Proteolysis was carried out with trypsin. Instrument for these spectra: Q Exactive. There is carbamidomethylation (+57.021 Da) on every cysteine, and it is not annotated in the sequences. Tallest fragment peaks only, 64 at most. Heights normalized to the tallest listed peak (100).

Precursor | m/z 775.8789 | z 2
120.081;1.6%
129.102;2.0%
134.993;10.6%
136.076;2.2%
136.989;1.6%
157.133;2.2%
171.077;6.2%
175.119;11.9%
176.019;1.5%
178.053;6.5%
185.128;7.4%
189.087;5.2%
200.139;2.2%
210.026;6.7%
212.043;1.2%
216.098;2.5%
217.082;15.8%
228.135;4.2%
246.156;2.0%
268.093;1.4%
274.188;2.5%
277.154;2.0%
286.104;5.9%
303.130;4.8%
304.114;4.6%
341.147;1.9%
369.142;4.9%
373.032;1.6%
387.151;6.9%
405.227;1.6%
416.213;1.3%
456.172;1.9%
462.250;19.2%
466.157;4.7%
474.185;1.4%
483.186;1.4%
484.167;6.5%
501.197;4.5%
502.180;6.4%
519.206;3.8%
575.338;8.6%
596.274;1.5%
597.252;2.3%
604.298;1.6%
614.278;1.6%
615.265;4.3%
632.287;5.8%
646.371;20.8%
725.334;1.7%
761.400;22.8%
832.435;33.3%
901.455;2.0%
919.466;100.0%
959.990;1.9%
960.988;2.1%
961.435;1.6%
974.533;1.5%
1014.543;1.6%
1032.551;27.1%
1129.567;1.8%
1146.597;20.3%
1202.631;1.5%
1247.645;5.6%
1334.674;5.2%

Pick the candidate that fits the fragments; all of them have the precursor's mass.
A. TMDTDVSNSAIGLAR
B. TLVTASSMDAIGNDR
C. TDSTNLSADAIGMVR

Choose C, TDSTNLSADAIGMVR. Per candidate, the matched b and y ions number 2 for A, 1 for B and 17 for C.

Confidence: 99%
Annotated peaks: y9 919.466, y8 832.435, y10 1032.551, y7 761.400, y6 646.371, y11 1146.597, y4 462.250, b2 217.082, y1 175.119, y5 575.338, int AI 185.128, b4-18 387.151, b5-17 502.180, b3-18 286.104, b6 632.287, y12 1247.645, y13 1334.674, a2 189.087, int STN 303.130, b3 304.114, b5-18 501.197, b6-17 615.265, int NL 228.135, b5 519.206, y2 274.188, int TN 216.098, int AI-28 157.133, int NL-28 200.139, y9-18 901.455, y11-17 1129.567, y10-18 1014.543, b6-18 614.278, y3 405.227, a6 604.298, int STNL 416.213